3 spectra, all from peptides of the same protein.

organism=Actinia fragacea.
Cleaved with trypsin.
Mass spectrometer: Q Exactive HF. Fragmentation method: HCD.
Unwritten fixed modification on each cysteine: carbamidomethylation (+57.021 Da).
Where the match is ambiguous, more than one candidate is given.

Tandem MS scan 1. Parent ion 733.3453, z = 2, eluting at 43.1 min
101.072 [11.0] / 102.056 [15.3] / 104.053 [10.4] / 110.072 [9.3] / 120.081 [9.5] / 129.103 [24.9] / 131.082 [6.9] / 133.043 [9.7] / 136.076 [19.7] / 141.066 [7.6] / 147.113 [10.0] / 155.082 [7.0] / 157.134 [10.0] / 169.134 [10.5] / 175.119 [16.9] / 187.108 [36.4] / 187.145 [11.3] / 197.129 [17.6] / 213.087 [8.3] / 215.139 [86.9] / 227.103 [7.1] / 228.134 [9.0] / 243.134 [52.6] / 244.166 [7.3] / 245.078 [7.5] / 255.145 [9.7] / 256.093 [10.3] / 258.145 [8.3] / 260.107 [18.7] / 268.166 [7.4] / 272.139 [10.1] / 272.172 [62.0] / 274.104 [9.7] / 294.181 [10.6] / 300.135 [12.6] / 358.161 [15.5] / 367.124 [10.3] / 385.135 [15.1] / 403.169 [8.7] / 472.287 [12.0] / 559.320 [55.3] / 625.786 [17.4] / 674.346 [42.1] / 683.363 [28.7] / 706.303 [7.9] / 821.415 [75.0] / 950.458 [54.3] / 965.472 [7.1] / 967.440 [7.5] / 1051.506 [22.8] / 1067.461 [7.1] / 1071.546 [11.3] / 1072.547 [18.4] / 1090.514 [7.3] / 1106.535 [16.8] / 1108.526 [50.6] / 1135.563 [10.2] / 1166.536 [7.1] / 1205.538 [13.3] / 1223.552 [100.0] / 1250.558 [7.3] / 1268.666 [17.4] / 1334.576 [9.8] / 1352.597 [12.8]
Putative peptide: LEDGTEFDSSIPR
Conf.: confident
Alternatives: -
Fragment ions: {"imm. E": 102.056, "imm. F": 120.081, "y1": 175.119, "a2": 215.139, "b2": 243.134, "ED internal": 245.078, "y2-NH3": 255.145, "DGT-H2O internal": 256.093, "y2": 272.172, "DGT internal": 274.104, "b3": 358.161, "y4": 472.287, "y5": 559.320, "y6": 674.346, "y7": 821.415, "y8": 950.458, "y9": 1051.506, "y10-H2O": 1090.514, "y10": 1108.526, "y11-H2O": 1205.538, "y11": 1223.552, "y12-H2O": 1334.576, "y12": 1352.597}

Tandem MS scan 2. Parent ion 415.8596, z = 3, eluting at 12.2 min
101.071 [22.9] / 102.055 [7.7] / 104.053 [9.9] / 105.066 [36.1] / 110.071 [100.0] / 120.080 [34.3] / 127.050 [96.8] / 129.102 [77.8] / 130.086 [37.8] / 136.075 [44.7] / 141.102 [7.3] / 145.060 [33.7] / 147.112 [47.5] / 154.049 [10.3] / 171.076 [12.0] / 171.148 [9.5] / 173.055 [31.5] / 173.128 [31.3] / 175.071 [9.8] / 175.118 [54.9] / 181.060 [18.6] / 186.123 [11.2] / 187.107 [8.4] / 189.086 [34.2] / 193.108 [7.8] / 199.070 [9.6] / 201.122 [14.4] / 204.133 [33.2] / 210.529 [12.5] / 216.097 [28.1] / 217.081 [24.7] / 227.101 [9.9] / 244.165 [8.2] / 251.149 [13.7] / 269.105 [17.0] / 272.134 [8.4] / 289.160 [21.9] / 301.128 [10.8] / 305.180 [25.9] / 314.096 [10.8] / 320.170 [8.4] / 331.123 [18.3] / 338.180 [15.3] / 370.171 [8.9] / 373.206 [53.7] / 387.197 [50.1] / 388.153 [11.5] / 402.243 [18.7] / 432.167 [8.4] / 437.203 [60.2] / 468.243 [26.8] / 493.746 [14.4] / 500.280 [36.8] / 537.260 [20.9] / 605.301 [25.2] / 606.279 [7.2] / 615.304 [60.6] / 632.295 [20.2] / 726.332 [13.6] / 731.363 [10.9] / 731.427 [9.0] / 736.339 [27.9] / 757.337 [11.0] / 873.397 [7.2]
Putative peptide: GDSLHMHYTGK
Conf.: confident
Alternatives: -
Fragment ions: {"imm. M": 104.053, "imm. H": 110.071, "y1-H2O": 129.102, "y1-NH3": 130.086, "imm. Y": 136.075, "a2": 145.060, "y1": 147.112, "b2": 173.055, "y2-H2O": 186.123, "y2-NH3": 187.107, "y2": 204.133, "y3": 305.180, "SLH-H2O internal": 320.170, "SLH internal": 338.180, "MHY internal": 432.167, "y7²⁺": 437.203, "y4": 468.243, "y8²⁺": 493.746, "y9²⁺": 537.260, "y5": 605.301, "y6": 736.339, "y7": 873.397}

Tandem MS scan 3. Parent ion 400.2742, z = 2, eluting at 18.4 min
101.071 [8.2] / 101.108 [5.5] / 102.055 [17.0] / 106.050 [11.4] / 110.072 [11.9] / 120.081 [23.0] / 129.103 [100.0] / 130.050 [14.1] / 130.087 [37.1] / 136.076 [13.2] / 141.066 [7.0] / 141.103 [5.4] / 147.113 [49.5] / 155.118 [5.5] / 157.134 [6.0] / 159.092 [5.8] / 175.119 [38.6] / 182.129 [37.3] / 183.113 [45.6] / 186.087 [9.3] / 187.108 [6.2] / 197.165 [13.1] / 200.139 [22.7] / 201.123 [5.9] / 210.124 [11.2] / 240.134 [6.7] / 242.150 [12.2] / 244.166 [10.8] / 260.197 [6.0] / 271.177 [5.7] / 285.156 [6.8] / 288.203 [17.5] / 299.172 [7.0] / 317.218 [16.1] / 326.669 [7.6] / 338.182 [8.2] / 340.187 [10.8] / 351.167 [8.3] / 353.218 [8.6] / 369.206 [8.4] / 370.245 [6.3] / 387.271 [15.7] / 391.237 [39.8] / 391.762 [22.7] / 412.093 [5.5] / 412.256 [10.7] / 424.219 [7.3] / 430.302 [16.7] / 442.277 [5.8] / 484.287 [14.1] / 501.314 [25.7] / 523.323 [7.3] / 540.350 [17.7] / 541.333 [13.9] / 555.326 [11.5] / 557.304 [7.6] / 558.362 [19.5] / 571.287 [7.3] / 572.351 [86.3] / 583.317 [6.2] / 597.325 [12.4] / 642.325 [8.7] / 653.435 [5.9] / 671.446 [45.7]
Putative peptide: KLQIGIK
Conf.: confident
Alternatives: -
Fragment ions: {"imm. Q": 101.071, "a1": 101.108, "y1-H2O": 129.103, "y1-NH3": 130.087, "y1": 147.113, "y2": 260.197, "QIG internal": 299.172, "y3": 317.218, "b3-NH3": 353.218, "b3": 370.245, "parent-NH3²⁺": 391.762, "LQIG internal": 412.256, "y4": 430.302, "b5-NH3": 523.323, "b5": 540.350, "y5-NH3": 541.333, "y5": 558.362, "b6": 653.435, "y6": 671.446}

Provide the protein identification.
peptidylprolyl isomerase (LOC116288405, A0A6P8HEJ7, Actinia tenebrosa).

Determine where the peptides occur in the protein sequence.
KLQIGIK (30-36), GDSLHMHYTGK (49-59), LEDGTEFDSSIPR (60-72).

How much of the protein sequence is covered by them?
31 of 144 amino acid residues (22%).